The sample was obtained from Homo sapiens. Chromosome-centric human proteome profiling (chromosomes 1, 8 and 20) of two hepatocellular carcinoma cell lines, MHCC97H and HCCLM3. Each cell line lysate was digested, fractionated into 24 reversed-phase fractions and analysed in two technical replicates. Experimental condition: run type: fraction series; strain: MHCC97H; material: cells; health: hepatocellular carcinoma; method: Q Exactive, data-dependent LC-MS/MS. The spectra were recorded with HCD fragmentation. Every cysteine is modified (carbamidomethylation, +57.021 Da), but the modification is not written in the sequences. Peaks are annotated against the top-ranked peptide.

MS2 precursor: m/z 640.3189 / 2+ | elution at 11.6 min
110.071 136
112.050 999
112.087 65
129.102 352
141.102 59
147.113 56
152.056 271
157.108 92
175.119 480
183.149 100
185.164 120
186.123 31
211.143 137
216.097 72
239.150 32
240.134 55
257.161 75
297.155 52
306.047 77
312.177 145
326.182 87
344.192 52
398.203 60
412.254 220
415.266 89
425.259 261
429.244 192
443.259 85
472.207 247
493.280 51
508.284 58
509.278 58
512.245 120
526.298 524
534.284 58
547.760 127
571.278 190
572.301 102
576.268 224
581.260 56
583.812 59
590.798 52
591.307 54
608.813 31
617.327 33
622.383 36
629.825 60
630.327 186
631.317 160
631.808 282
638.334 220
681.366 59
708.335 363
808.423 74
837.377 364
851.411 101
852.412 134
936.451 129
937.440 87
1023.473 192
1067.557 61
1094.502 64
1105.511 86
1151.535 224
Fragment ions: 175.119 [y1 +R] | 312.177 [y2 +H] | 472.207 [y3 +C] | 571.278 [y4 +V] | 708.335 [y5 +H] | 837.377 [y6 +E] | 936.451 [y7 +V] | 1023.473 [y8 +S] | 512.245 [y8(2+)] | 1094.502 [y9 +A] | 547.760 [y9(2+)] | 1151.535 [y10 +G] | 576.268 [y10(2+)] | 186.123 [b2 +KG] | 257.161 [b3 +A] | 344.192 [b4 +S] | 443.259 [b5 +V] | 572.301 [b6 +E] | 808.423 [b8 +HV] | 1105.511 [b10 +CH] | 157.108 [y1-H2O] | 239.150 [b3-H2O] | 240.134 [b3-NH3] | 326.182 [b4-H2O] | 415.266 [a5] | 631.317 [precursor-H2O(2+)] | 631.808 [precursor-NH3(2+)] | 216.097 [int GAS] | 110.071 [imm H] | 112.087 [imm R-NH3]
First choice: KGASVEHVCHR 99%
Precursor error: -1.5 ppm | Intensity explained: 47% | Cleavages seen: 10 of 10 | Protein's organism: Homo sapiens | Measured neutral mass: 1278.623 Da